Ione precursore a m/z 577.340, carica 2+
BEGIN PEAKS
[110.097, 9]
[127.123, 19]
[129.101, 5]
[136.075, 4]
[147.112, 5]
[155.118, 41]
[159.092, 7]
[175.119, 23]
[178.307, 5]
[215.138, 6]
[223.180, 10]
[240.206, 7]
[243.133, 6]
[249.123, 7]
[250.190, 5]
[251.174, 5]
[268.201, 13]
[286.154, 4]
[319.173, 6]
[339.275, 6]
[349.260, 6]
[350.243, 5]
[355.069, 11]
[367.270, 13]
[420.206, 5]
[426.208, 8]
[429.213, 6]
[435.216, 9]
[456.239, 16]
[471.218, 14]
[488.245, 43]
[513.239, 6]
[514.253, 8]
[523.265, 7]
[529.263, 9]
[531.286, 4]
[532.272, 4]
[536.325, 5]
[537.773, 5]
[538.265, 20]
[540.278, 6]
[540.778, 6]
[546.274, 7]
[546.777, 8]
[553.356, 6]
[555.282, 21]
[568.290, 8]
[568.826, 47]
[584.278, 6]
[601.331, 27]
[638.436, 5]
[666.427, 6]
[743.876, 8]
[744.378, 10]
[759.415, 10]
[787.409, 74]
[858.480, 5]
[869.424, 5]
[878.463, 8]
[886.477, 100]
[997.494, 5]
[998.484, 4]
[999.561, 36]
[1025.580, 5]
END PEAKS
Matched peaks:
175.119: y1
488.245: y4
601.331: y5
787.409: y6
886.477: y7
999.561: y8
155.118: b1
268.201: b2
367.270: b3
666.427: b5
286.154: y2-H2O
471.218: y4-NH3
250.190: b2-H2O
251.174: b2-NH3
349.260: b3-H2O
350.243: b3-NH3
536.325: b4-NH3
127.123: a1
240.206: a2
339.275: a3
638.436: a5
568.826: prec-NH3^2
159.092: immonium W
Candidates:
1. (+26)-KLVWIPSER - 90%
Modified residues: an acetaldehyde adduct on the N-terminus
Theoretical neutral mass: 1152.6655 Da
Share of listed intensity explained: 62%
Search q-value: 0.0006
Protein: Myosin-10 (Myh10, Q61879)
Position in protein: 34-42
Order not shown by the fragments: P6-E8

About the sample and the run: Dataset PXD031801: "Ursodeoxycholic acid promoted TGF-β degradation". Sample species: Mus musculus. Protein cleavage by trypsin. MS2 spectra: HCD, acquired on Orbitrap Fusion Lumos.